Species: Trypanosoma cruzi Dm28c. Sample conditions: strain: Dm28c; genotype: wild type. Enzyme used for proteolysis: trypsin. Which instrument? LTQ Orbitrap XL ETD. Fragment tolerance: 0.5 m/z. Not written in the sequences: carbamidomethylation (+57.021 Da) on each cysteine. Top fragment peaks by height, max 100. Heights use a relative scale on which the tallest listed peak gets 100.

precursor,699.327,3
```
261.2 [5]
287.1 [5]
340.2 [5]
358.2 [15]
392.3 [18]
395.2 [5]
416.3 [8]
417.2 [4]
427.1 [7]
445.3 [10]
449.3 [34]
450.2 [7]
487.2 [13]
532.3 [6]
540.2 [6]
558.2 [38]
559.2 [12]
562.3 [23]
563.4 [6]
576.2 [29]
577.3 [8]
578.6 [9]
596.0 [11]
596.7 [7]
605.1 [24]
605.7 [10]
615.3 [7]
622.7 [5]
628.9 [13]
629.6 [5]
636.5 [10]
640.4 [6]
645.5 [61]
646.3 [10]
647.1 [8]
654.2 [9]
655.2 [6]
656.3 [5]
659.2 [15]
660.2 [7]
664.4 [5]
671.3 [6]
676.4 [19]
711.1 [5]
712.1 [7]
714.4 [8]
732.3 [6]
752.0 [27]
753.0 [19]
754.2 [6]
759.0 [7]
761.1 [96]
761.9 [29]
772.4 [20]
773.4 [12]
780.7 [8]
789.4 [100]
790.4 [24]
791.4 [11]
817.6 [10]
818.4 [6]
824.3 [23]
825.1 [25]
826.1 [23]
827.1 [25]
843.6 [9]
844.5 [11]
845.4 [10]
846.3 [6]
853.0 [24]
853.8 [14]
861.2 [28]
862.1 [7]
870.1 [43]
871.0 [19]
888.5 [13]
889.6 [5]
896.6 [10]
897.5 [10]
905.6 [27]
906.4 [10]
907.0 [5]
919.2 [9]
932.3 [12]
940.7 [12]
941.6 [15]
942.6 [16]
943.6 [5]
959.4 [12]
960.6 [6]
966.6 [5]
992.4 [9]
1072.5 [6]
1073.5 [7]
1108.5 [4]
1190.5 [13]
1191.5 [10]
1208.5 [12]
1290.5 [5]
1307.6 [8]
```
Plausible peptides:
* SGAAASMPGMMDTVLNLGMNK [99%]
Modifications: none; Molecular formula: C85H146N24O29S4; Explained intensity: 57%; Cleavages seen: 11 of 20; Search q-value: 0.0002; Protein's organism: Trypanosoma cruzi; Neutral mass: 2094.959 Da; Order not shown by the fragments: S1-A4, S6-M7, P8-M11, D12-T13, N20-K21
Ion assignments:
* 789.4 = y(7)
* 761.1 = y(14)^2
* 645.5 = b(14)-H2O^2
* 870.1 = y(16)^2
* 558.2 = b(7)-H2O
* 449.3 = y(4)
* 576.2 = b(7)
* 905.6 = y(17)^2
* 752.0 = y(14)-H2O^2
* 790.4 = y(7)+i
* 853.0 = b(18)^2
* 605.1 = b(13)^2
* 562.3 = y(5)
* 824.3 = b(17)^2
* 772.4 = y(7)-NH3
* 676.4 = y(6)
* 392.3 = y(3)
* 358.2 = b(5)
* 888.5 = y(8)
* 1190.5 = b(13)-H2O
* 773.4 = y(7)-NH3+i
* 1208.5 = b(13)
* 559.2 = b(7)-H2O+i
* 596.0 = b(13)-H2O^2
* 1191.5 = b(13)-H2O+i
* 654.2 = b(14)^2
* 992.4 = b(11)
* 577.3 = b(7)+i
* 1307.6 = b(14)
* 427.1 = b(6)-H2O
* 450.2 = y(4)+i
* 759.0 = b(16)-H2O^2
* 563.4 = y(5)+i
* 889.6 = y(8)+i
* 261.2 = y(2)
* 287.1 = b(4)
* 340.2 = b(5)-H2O
* 711.1 = b(15)^2
* 395.2 = y(7)^2